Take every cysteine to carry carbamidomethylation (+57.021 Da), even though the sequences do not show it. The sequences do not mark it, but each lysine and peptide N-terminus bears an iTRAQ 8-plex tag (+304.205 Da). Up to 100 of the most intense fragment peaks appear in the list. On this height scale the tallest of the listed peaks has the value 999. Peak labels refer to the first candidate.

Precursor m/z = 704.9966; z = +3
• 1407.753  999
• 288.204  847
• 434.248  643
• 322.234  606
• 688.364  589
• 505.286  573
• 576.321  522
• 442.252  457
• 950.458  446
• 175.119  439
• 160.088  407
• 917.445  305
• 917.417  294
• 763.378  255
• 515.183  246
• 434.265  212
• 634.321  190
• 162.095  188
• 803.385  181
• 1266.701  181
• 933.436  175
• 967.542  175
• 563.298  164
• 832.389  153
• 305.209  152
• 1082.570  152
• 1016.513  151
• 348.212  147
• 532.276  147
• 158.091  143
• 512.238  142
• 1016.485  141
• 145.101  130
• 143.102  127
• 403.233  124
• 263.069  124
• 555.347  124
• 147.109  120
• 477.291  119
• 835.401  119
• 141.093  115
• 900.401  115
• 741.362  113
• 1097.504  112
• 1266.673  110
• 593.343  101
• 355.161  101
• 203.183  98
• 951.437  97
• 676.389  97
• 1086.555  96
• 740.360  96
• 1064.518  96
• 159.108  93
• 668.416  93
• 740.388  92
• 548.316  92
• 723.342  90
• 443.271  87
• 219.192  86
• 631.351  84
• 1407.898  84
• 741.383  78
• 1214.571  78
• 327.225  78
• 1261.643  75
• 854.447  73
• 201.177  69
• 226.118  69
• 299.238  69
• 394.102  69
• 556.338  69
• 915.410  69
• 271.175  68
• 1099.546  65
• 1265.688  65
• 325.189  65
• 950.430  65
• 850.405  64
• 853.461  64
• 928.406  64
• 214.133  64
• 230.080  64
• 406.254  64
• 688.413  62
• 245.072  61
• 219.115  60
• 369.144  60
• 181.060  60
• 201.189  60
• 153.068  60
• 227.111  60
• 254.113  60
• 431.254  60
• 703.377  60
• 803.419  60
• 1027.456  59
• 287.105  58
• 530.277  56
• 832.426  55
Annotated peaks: 158.091 (y1-NH3), 175.119 (y1), 271.175 (y2-NH3), 288.204 (y2), 403.233 (y3), 406.254 (a1), 434.248 (b1), 477.291 (a2), 505.286 (b2), 532.276 (y4), 576.321 (b3), 631.351 (y5), 688.364 (y6), 803.385 (y7), 900.401 (y8-NH3), 917.445 (y8), 933.436 (b6-NH3), 950.458 (b6), 1016.513 (y9), 1097.504 (b7), 1099.546 (y10-CH4SO), 1214.571 (y11-CH4SO)
Sequences that fit: {"EAAQMDM[+15.9949]VNDGVEDLR": "high, 98%"}
Modifications: oxidation on M7
Intensity explained: 37%
Cleavages seen: 13 of 15
Source protein: Glutathione S-transferase P 1 (Gstp1, P19157)
Location: 86-101
Organism: Mus musculus
Stretches of unproven order: Q4-D6

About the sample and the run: Sample: Mus musculus. Sample details: material: cultured fibroblast cells; time: 24 h treatment; medium: DMEM with 10% fetal bovine serum; mixed in run: normal NIH-3T3 and Ras-transformed NIH-3T3 cells treated with vehicle (DMSO), geldanamycin, PU-H71 or pochoxime A. Proteolytic enzyme: trypsin. Note that the instrument was TripleTOF 5600.